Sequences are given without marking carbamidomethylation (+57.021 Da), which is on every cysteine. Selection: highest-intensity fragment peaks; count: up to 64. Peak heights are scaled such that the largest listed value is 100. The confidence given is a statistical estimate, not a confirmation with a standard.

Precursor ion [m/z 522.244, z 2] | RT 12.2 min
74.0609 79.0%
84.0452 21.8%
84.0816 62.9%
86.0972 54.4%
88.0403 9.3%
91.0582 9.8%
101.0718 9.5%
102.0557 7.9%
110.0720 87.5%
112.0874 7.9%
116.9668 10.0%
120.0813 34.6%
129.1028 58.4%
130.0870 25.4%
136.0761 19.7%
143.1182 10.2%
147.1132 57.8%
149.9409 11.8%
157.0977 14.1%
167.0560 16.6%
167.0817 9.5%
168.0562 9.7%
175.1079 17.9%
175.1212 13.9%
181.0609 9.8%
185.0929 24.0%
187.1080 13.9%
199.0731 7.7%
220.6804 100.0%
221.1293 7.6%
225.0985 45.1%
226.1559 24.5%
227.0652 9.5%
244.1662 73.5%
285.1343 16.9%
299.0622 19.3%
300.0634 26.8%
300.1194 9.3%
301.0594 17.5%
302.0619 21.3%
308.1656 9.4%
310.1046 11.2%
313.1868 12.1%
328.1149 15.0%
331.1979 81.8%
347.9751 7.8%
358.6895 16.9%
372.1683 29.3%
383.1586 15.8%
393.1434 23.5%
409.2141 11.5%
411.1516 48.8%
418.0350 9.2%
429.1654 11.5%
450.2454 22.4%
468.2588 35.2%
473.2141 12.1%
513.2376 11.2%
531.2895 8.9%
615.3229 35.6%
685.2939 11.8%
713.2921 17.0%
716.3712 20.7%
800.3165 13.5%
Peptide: (pyro)-QDTTFHSPK
Confidence: 0.99
Not ruled out: -
Molecular formula: C46H66N12O16
Measured neutral mass: 1042.473 Da
Stretches of unproven order: Q1-D2
Marked peaks: 74.0609 [imm(T)], 84.0452 [a1], 84.0816 [imm(K-NH3)], 88.0403 [imm(D)], 101.0718 [imm(Q)], 110.0720 [imm(H)], 120.0813 [imm(F)], 129.1028 [y1-H2O], 130.0870 [y1-NH3], 147.1132 [y1], 157.0977 [internal-SP-CO], 167.0817 [internal-SP-H2O], 185.0929 [internal-SP], 199.0731 [a2], 225.0985 [internal-HS], 226.1559 [y2-H2O], 227.0652 [b2], 244.1662 [y2], 285.1343 [internal-FH], 300.1194 [a3], 308.1656 [y5 2+], 310.1046 [b3-H2O], 313.1868 [y3-H2O], 328.1149 [b3], 331.1979 [y3], 358.6895 [y6 2+], 372.1683 [internal-FHS], 409.2141 [y7 2+], 411.1516 [b4-H2O], 429.1654 [b4], 450.2454 [y4-H2O], 468.2588 [y4], 473.2141 [internal-TFHS], 513.2376 [prec-H2O 2+], 615.3229 [y5], 685.2939 [a6], 713.2921 [b6], 716.3712 [y6], 800.3165 [b7]

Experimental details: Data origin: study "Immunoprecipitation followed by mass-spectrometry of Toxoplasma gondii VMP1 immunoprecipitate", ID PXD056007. The sample was obtained from Toxoplasma gondii RH. Sample details: strain: RH TIR1; material: tachyzoites grown in human foreskin fibroblasts; genotype: VMP1 auxin-inducible degron, HA-tagged; treatment: no auxin (IAA); time: 48 h post-infection; extract: anti-HA immunoprecipitate. For digestion, trypsin was used. The peptide ions were fragmented by HCD; the mass spectrometer was Q Exactive HF.